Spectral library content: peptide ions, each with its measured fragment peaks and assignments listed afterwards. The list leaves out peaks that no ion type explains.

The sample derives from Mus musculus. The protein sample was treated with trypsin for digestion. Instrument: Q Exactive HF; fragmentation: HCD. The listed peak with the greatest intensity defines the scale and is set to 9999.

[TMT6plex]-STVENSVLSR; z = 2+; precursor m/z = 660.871
158.092 [2535] <y1-17>
175.119 [7970] <y1>
201.124 [1157] <int TV>
226.082 [1150] <int EN-18>
230.170 [9999] <tag ion>
244.093 [920] <int EN>
245.125 [2891] <y2-17>
262.151 [1567] <y2>
289.207 [1440] <a1>
301.151 [1123] <int NSV>
317.202 [2036] <b1>
358.208 [1328] <y3-17>
418.250 [3409] <b2>
517.319 [3575] <b3>
561.336 [945] <y5>
646.362 [4246] <b4>
675.379 [2603] <y6>
760.404 [3226] <b5>
804.421 [1276] <y7>
819.443 [1538] <a6>
829.425 [2413] <b6-18>
847.437 [5808] <b6>
903.490 [1126] <y8>
946.505 [1545] <b7>
1004.536 [1328] <y9>
Probability: 99%

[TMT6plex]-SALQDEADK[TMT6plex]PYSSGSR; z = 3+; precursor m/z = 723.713
158.092 [690] <y1-17>
175.119 [1909] <y1>
230.170 [9999] <tag ion>
233.129 [485] <int PY-28>
261.124 [409] <int PY>
289.207 [633] <a1>
317.202 [1634] <b1>
360.244 [848] <a2>
388.239 [2442] <b2>
406.204 [507] <y4>
473.329 [568] <a3>
493.237 [626] <y5>
501.324 [1794] <b3>
555.809 [1950] <y8^2>
629.383 [1051] <b4>
708.891 [440] <b9^2>
713.363 [641] <y11^2>
744.410 [2419] <b5>
753.353 [2208] <y7>
873.452 [680] <b6>
1059.516 [1645] <b8>
1110.611 [532] <y8>
Probability: 99%

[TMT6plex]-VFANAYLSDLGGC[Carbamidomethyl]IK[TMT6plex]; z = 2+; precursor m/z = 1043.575
120.081 [684] <imm F>
136.076 [482] <imm Y>
230.170 [9999] <tag ion>
301.243 [3033] <a1>
329.238 [4080] <b1>
376.275 [2749] <y1>
448.312 [740] <a2>
476.307 [2485] <b2>
489.360 [920] <y2>
519.349 [383] <a3>
547.344 [1928] <b3>
633.393 [585] <a4>
649.391 [618] <y3>
661.388 [2724] <b4>
704.430 [667] <a5>
706.413 [775] <y4>
732.425 [2412] <b5>
763.434 [1430] <y5>
867.493 [652] <a6>
876.518 [1433] <y6>
895.488 [1472] <b6>
991.545 [474] <y7>
1008.572 [562] <b7>
1078.578 [814] <y8>
1191.661 [470] <y9>
1210.632 [801] <b9>
Probability: 99%

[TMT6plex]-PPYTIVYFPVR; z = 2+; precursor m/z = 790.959
120.081 [3523] <imm F>
136.076 [1593] <imm Y>
158.092 [449] <y1-17>
169.134 [1084] <int PV-28>
175.119 [2566] <y1>
197.129 [895] <int PV>
230.170 [9999] <tag ion>
344.160 [490] <int PYT-18>
354.213 [1836] <y3-17>
362.171 [878] <int PYT>
371.240 [1095] <y3>
501.281 [453] <y4-17>
518.309 [626] <y4>
559.344 [436] <a3>
670.375 [485] <b4-18>
681.373 [460] <y5>
688.387 [1744] <b4>
773.475 [494] <a5>
801.471 [2052] <b5>
900.540 [1849] <b6>
1063.603 [821] <b7>
1210.671 [456] <b8>
1254.688 [1678] <y10>
Probability: 99%

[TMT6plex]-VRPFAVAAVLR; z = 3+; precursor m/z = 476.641
120.081 [1171] <imm F>
158.092 [2800] <y1-17>
175.119 [9999] <y1>
230.170 [2099] <tag ion>
242.150 [2286] <int AVA>
271.176 [2477] <y2-17>
288.203 [1055] <y2>
329.238 [1781] <b1>
450.286 [1428] <b6^2>
458.308 [2590] <y4>
468.313 [6689] <b2-17>
485.805 [3774] <b7^2>
521.324 [1855] <b8^2>
529.345 [5288] <y5>
628.413 [2223] <y6>
699.450 [2085] <y7>
712.434 [2401] <b4-17>
783.471 [2005] <b5-17>
846.518 [1153] <y8>
943.571 [2193] <y9>
970.603 [1153] <b7>
1013.647 [1477] <a8>
1041.639 [1083] <b8>
Probability: 99%